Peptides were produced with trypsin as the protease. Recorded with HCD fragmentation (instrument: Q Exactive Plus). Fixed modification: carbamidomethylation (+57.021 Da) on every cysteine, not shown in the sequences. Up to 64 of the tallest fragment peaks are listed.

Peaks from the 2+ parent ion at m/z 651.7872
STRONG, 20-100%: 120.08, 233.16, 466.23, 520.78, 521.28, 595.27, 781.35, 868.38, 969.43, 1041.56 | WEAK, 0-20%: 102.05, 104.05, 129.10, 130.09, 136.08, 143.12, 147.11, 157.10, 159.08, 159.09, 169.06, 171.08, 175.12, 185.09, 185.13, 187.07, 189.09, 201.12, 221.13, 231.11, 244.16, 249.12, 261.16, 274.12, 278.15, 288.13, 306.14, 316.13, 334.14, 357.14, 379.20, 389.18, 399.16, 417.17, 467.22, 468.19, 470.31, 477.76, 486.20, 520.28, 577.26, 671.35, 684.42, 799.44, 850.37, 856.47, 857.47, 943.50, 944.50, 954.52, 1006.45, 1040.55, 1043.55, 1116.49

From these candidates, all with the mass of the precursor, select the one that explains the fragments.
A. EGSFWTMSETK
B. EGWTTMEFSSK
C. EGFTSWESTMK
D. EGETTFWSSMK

Best fit: C
Matched b and y ions stand at 4 for A, 3 for B, 11 for C and 4 for D.

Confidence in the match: secure
Labelled peaks: 147.11 (y1) | 278.15 (y2) | 379.20 (y3) | 466.23 (y4) | 595.27 (y5) | 781.35 (y6) | 868.38 (y7) | 969.43 (y8) | 1116.49 (y9) | 187.07 (b2) | 334.14 (b3) | 129.10 (y1-H2O) | 130.09 (y1-NH3) | 577.26 (y5-H2O) | 850.37 (y7-H2O) | 169.06 (b2-H2O) | 316.13 (b3-H2O) | 417.17 (b4-H2O) | 102.05 (a1) | 159.08 (a2) | 306.14 (a3) | 171.08 (TS-H2O internal) | 189.09 (TS internal) | 221.13 (FT-CO internal) | 231.11 (FT-H2O internal) | 249.12 (FT internal) | 274.12 (SW internal) | 104.05 (Imm-M) | 120.08 (Imm-F) | 159.09 (Imm-W)